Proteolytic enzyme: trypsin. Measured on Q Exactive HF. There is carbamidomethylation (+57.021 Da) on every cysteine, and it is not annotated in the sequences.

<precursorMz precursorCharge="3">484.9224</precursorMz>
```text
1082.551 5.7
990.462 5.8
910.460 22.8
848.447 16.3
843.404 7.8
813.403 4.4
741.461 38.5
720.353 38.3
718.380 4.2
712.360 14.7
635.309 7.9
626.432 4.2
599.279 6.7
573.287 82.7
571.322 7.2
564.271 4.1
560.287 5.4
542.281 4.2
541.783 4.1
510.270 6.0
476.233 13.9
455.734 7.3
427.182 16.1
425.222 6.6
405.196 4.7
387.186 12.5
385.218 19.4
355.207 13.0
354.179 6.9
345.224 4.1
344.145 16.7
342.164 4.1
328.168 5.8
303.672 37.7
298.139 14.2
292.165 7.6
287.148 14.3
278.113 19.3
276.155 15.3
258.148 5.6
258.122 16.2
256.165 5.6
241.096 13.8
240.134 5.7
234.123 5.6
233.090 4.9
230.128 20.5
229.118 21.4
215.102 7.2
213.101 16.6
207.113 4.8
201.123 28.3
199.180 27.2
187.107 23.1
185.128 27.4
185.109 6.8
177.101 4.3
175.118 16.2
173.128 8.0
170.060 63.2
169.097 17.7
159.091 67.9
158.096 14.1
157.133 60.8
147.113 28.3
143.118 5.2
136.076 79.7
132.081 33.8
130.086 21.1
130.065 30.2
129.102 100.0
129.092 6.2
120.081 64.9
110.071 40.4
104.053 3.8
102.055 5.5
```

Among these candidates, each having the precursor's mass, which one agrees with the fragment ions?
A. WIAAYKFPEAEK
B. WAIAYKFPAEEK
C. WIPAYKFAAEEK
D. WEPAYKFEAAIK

WAIAYKFPAEEK, candidate B.

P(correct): 0.99
Fragment ions: y1 +K at 147.113, y2 +E at 276.155, y3 +E at 405.196, y4 +A at 476.233, y5 +P at 573.287, y5++ at 287.148, y6 +F at 720.353, y7 +K at 848.447, y9 +AY at 1082.551, y9++ at 541.783, b2 +WA at 258.122, y1-H2O at 129.102, y1-NH3 at 130.086, y2-H2O at 258.148, y3-H2O at 387.186, a2 at 230.128, internal-AIA at 256.165, internal-PAE at 298.139, internal-PAEE at 427.182, internal-AYKF at 510.270, immonium E at 102.055, immonium F at 120.081, immonium Y at 136.076, immonium W at 159.091, y9++ M+1 at 542.281